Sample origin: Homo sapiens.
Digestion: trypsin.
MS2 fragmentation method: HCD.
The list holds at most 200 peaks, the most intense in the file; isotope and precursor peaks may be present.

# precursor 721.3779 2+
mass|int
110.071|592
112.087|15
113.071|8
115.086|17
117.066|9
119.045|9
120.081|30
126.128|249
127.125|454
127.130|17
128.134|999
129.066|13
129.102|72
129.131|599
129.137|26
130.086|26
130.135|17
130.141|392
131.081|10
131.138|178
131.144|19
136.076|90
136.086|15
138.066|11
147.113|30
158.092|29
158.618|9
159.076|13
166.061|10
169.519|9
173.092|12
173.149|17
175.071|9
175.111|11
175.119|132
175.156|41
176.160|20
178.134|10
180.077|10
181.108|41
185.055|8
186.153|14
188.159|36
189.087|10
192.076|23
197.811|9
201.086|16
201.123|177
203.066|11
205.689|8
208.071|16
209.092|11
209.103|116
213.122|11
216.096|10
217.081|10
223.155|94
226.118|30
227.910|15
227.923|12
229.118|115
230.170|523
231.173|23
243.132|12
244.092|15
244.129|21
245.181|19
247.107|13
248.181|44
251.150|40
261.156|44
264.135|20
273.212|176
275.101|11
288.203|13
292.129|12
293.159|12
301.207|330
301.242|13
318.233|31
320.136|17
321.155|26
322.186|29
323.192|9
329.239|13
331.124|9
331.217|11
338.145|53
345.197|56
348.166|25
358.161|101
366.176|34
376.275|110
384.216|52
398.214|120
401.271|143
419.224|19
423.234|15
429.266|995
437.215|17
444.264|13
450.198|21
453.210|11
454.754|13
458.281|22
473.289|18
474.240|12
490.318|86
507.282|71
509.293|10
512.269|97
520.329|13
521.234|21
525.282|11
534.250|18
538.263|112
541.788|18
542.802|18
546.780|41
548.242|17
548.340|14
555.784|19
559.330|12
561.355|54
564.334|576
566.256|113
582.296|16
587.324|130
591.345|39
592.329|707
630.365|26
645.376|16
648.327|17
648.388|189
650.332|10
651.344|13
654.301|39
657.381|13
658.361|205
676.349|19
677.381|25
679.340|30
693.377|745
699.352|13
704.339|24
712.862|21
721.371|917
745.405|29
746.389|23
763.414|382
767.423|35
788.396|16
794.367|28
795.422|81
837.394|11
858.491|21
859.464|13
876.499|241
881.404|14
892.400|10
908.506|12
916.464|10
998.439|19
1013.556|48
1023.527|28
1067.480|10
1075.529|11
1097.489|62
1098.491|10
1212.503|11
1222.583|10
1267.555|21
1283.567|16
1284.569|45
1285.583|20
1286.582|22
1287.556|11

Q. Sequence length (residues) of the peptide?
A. 11 residues in total.

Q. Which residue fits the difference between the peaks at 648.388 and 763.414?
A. Measured gap 115.026 versus residue mass 115.027: a match to aspartate (D).

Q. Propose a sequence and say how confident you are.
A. DLEAHIDSANK[TMT6plex]
ID confidence: secure, 99%

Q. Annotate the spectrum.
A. 128.134 [reporter ion], 129.131 [reporter ion], 110.071 [imm H], 230.170 [intact tag], 127.125 [reporter ion], 130.141 [reporter ion], 763.414 [y5], 126.128 [reporter ion], 876.499 [y6], 648.388 [y4], 131.138 [reporter ion], 201.123 [a2], 229.118 [b2], 566.256 [b5], 538.263 [a5], 376.275 [y1], 358.161 [b3], 490.318 [y2], 507.282 [y7^2], 561.355 [y3], 338.145 [internal EAH], 1013.556 [y7], 366.176 [internal HID], 679.340 [b6], 745.405 [y5-H2O], 322.186 [internal AHI], 794.367 [b7], 129.137 [reporter ion], 231.173 [intact tag iso1], 746.389 [y5-NH3], 712.862 [precursor-NH3^2], 858.491 [y6-H2O], 131.144 [reporter ion], 473.289 [y2-NH3], 542.802 [y8^2], 320.136 [internal EAH-H2O], 548.242 [b5-H2O], 437.215 [internal AHID], 130.135 [reporter ion], 127.130 [reporter ion], 881.404 [b8], 859.464 [y6-NH3], 651.344 [a6], 453.210 [internal HIDS], 323.192 [internal AHI iso1]